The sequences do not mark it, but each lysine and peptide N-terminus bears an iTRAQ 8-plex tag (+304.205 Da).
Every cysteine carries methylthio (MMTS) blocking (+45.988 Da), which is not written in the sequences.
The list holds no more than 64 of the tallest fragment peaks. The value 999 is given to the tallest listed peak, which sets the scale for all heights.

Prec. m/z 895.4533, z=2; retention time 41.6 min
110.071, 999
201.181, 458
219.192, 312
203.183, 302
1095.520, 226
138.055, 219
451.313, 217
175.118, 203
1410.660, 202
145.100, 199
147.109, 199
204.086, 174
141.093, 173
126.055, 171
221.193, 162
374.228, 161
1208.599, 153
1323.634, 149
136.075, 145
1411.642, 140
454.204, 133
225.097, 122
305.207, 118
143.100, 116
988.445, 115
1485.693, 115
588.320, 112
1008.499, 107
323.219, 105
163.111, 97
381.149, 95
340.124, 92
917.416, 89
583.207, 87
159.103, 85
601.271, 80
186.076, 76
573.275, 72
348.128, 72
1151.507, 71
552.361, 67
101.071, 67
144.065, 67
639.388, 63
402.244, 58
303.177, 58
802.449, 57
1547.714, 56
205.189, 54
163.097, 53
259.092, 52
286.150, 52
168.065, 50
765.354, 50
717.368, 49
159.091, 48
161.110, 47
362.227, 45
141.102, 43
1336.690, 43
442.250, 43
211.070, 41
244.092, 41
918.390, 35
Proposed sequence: CFTTNAYSTK
Est. probability: 0.90
Modified residues: only the fixed ones
Formula: C64[13C]14H124N18[15N]2O23S2
Theoretical neutral mass: 1788.9000 Da
Error: -4.4 ppm
Backbone bonds with an ion: 7 of 9
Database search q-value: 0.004
Peptide ends: one end was not made by the enzyme
Order taken from the database: T3-N5
Fragment assignments: 136.075 -> imm. Y, 305.207 -> intact tag, 451.313 -> y1, 454.204 -> b1, 552.361 -> y2, 573.275 -> a2, 601.271 -> b2, 639.388 -> y3, 802.449 -> y4, 917.416 -> b5, 988.445 -> b6, 1151.507 -> b7, 1336.690 -> y9

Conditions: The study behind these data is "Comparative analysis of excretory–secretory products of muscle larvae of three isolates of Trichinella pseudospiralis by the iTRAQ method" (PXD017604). The sample analysed here came from Trichinella pseudospiralis. Conditions of this sample: material: excretory-secretory products of muscle larvae; time: muscle larva stage; isolates mixed: USA, Australia, Russia (2 channels each). Peptides were generated by digestion with trypsin. Which instrument? Q Exactive.